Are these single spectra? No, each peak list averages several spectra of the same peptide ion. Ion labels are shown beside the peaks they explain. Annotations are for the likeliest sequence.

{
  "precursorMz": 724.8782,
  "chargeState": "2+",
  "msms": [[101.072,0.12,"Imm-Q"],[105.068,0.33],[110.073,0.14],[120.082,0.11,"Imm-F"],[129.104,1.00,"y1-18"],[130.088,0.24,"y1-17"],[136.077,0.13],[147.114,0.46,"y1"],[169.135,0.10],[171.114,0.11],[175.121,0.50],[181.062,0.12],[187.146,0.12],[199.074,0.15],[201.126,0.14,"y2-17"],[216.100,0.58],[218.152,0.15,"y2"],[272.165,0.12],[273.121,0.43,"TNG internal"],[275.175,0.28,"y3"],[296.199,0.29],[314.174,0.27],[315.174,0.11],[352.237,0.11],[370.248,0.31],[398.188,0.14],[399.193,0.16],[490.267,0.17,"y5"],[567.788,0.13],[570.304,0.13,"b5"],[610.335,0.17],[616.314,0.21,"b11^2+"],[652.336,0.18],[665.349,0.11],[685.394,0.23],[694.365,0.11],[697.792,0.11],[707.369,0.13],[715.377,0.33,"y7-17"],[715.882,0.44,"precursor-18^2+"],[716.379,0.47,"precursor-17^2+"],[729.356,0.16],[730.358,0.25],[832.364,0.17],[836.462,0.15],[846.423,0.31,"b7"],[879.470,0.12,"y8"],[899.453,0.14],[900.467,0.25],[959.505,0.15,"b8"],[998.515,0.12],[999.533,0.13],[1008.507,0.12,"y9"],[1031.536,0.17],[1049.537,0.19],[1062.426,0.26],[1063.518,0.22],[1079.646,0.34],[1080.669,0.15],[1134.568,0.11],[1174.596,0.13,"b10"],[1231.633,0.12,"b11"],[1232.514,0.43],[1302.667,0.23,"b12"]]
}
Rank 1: GQRVEFEITNGAK - 99%
Elemental formula: C62H101N19O21
Calculated mass: 1447.7419 Da
Intensity explained: 42%
Bond coverage: 7 of 12
Source protein: Cold shock-like protein CspE (cspE, P0A972)
Residues: 47-59
Order taken from the database: G1-V4, F6-E7, T9-N10

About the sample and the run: Sampled organism(s): Escherichia coli. The fragments were produced by HCD.